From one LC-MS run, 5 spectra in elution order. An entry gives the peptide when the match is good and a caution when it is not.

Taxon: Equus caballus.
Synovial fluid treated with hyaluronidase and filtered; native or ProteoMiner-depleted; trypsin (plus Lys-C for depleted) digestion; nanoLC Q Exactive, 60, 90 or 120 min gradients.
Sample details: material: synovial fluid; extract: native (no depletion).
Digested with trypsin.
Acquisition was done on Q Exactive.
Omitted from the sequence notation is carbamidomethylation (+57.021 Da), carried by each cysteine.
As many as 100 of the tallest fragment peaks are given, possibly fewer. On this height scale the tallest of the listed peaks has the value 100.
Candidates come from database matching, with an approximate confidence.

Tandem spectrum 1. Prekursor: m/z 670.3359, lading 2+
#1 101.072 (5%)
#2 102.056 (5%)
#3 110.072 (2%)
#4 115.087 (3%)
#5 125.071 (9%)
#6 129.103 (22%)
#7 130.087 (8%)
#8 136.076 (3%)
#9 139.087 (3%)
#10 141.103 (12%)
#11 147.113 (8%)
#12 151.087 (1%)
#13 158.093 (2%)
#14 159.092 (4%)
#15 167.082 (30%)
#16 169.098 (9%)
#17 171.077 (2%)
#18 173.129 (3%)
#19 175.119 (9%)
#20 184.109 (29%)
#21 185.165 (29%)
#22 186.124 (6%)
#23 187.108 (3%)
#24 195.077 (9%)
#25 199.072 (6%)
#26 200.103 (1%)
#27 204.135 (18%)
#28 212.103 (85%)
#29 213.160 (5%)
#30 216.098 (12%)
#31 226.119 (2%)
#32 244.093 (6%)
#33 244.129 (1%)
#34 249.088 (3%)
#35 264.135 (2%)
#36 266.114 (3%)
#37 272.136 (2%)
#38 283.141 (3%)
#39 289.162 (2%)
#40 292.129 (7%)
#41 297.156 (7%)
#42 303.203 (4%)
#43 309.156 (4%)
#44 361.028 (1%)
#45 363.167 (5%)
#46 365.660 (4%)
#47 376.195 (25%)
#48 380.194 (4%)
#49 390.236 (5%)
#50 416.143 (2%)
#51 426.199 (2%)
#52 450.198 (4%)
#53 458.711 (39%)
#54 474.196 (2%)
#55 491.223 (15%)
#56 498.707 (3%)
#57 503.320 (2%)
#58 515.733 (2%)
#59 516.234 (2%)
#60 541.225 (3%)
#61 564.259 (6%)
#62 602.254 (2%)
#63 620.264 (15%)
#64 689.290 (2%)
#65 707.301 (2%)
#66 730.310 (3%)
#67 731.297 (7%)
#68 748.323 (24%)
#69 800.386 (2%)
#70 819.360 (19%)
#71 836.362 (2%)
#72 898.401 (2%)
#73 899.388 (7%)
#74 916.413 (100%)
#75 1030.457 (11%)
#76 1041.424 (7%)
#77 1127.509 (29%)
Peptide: LVPNPAQEDSNR
Reliability: 99%
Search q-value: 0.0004; Observed mass: 1338.657 Da
Explained peaks:
916.413: y8
212.103: internal PN
458.711: y8++
185.165: a2
1127.509: y10
184.109: internal PN-CO
376.195: y3
748.323: y6
819.360: y7
491.223: y4
620.264: y5
141.103: internal PA-CO
1030.457: y9
175.119: y1
169.098: internal PA
297.156: internal PAQ
731.297: y6-NH3
899.388: y8-NH3
564.259: y10++
213.160: b2
101.072: Q immonium
102.056: E immonium
380.194: internal PNPA
450.198: y8-NH3++
309.156: internal PNP
365.660: y6-H2O++
541.225: internal PAQED
730.310: y6-H2O
283.141: internal NPA
289.162: y2
158.093: y1-NH3
426.199: internal PAQE
602.254: y5-H2O
516.234: y9++ iso1
474.196: y4-NH3
515.733: y9++
898.401: y8-H2O
272.136: y2-NH3
200.103: internal AQ

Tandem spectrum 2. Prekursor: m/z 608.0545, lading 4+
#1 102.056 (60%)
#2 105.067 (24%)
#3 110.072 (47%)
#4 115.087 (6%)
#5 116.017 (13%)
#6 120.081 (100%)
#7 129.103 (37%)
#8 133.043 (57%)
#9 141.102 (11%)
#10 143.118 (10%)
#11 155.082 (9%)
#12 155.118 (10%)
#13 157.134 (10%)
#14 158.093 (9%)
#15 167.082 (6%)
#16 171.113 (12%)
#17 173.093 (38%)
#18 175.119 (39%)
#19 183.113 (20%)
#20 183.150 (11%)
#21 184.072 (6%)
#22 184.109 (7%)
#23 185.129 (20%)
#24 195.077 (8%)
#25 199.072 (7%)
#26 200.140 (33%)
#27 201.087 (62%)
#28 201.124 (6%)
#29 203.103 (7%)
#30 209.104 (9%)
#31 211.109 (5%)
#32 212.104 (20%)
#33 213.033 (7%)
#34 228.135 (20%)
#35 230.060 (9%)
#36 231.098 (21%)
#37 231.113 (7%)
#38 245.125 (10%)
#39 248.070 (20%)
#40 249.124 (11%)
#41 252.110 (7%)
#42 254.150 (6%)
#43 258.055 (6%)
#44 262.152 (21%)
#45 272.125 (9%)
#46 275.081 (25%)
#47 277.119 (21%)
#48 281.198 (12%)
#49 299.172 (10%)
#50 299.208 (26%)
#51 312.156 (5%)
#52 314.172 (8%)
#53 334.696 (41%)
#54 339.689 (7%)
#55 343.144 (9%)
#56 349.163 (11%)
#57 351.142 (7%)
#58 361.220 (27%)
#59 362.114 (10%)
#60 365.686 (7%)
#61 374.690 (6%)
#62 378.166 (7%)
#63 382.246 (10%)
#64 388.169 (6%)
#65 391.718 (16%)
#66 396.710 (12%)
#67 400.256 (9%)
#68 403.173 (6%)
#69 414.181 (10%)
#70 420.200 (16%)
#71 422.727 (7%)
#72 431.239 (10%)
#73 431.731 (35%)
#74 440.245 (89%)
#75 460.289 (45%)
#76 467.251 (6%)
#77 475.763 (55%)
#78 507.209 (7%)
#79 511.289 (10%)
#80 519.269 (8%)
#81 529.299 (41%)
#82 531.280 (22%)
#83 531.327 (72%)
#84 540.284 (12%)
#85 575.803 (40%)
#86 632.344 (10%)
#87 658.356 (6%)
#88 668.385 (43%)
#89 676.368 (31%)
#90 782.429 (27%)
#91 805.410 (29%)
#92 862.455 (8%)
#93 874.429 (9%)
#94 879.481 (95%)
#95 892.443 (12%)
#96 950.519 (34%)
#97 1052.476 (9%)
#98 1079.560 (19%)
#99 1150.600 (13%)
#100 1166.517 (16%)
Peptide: KAVTEFESCNLAEAPNHAVVSR
Reliability: 99%
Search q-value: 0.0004; Observed mass: 2428.189 Da
Explained peaks:
120.081: F immonium
879.481: y8
440.245: y8++
531.327: y5
201.087: internal AE
102.056: E immonium
133.043: C(cam) immonium
475.763: y9++
110.072: H immonium
460.289: y4
668.385: y6
334.696: y6++
529.299: b5
575.803: y11++
175.119: y1
173.093: internal AE-CO
431.731: y8-NH3++
950.519: y9
200.140: b2
676.368: b6
805.410: b7
782.429: y7
361.220: y3
299.208: b3
275.081: internal CN
531.280: y10-H2O++
277.119: internal EF
231.098: internal TE
262.152: y2
228.135: internal NL
248.070: internal SC
185.129: internal LA
212.104: internal PN
183.113: b2-NH3
1079.560: y10
1166.517: b10
391.718: y7++
420.200: internal APNH
1150.600: y11
892.443: b8
281.198: b3-H2O
171.113: internal AV
540.284: y10++
249.124: internal EF-CO
349.163: internal PNH
141.102: b3-H2O++
632.344: y12++
143.118: internal AV-CO
362.114: internal SCN
431.239: y8-H2O++
382.246: b4-H2O
245.125: y2-NH3
511.289: b5-H2O
299.172: internal NLA
157.134: internal LA-CO
874.429: b8-H2O
272.125: internal AEA
209.104: internal HA
1052.476: b9
230.060: internal SC-H2O
158.093: y1-NH3
400.256: b4
862.455: y8-NH3
519.269: internal PNHAV
314.172: internal LAE
378.166: internal TEF
203.103: internal TE-CO
507.209: internal TEFE
184.109: internal PN-CO
252.110: internal NH
658.356: b6-H2O
201.124: internal VT
467.251: y9-NH3++

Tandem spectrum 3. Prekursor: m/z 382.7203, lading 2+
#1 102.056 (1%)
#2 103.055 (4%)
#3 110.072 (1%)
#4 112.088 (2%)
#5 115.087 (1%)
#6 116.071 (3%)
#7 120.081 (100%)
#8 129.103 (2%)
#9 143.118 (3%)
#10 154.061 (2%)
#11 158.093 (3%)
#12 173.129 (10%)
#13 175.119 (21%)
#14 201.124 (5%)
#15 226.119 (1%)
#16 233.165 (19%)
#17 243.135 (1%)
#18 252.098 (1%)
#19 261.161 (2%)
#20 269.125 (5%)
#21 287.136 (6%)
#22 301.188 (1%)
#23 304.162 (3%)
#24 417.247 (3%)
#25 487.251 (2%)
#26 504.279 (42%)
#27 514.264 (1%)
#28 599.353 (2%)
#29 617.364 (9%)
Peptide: unidentified
Observed mass: 763.426 Da

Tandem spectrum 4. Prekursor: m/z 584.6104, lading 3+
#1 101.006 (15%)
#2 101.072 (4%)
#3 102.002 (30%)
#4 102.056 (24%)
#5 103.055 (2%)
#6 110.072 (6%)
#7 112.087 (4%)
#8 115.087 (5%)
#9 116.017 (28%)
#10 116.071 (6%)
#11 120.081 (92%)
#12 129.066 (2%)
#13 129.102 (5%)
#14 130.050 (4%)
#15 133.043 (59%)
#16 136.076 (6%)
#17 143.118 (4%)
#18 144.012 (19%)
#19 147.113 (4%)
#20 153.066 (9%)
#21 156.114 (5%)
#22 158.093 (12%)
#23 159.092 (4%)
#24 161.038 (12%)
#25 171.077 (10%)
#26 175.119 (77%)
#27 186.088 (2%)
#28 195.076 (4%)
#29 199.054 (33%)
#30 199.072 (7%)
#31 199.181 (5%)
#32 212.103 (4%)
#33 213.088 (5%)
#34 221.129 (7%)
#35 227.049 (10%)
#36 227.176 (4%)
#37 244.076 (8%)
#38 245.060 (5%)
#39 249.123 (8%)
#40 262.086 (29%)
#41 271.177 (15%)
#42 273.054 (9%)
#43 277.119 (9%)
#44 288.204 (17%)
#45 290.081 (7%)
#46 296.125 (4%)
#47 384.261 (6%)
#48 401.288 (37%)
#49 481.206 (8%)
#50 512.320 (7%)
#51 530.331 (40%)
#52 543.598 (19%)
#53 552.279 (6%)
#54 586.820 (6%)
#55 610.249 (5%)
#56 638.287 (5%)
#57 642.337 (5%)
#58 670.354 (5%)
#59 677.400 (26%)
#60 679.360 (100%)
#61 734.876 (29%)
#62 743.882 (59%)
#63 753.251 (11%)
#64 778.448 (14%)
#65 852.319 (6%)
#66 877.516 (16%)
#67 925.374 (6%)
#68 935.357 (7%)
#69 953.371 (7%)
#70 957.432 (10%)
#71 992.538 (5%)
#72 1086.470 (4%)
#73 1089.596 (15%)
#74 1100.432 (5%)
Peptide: no confident match
Observed mass: 1750.809 Da

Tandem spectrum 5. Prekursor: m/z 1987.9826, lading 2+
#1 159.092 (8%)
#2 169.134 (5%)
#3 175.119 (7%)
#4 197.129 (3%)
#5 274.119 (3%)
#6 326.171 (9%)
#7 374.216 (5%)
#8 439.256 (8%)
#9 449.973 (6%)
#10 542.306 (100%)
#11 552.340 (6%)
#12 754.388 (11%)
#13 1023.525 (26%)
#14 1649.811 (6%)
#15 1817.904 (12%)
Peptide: AWSWSGDSAPVELLLSDETLPAPELSAEPATPDPAAGAR
Reliability: 60%
Observed mass: 3973.951 Da
Explained peaks:
542.306: y6
1023.525: y11
1817.904: y19
754.388: y8
326.171: internal PVE
159.092: W immonium
439.256: internal PVEL
175.119: y1
1649.811: y17
552.340: internal PVELL
169.134: internal PV-CO
374.216: y4
197.129: internal PV
274.119: internal WS